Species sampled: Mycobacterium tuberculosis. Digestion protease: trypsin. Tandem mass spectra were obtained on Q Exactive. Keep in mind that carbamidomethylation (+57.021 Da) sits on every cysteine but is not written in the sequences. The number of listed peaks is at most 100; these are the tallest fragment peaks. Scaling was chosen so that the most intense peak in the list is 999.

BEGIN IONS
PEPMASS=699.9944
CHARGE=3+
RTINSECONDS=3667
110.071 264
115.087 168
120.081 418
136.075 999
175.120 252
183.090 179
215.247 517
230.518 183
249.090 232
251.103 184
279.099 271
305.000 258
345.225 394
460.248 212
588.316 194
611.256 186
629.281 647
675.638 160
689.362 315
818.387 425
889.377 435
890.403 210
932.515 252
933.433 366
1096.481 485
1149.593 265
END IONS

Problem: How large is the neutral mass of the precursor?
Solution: 2096.961 Da. Working: subtract the proton mass 1.00728 from the m/z, then multiply by 3.

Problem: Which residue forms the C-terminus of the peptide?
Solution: That is arginine (R).

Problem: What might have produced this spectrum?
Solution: HGWTFPYLYDETQDVAR - 99%

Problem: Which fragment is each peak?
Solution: immonium H 110.071, immonium F 120.081, immonium Y 136.075, y(1) 175.120, YD-CO internal 251.103, YD internal 279.099, y(3) 345.225, y(4) 460.248, y(5) 588.316, b(5) 629.281, y(6) 689.362, y(7) 818.387, y(8) 933.433, y(9) 1096.481

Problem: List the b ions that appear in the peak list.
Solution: b5.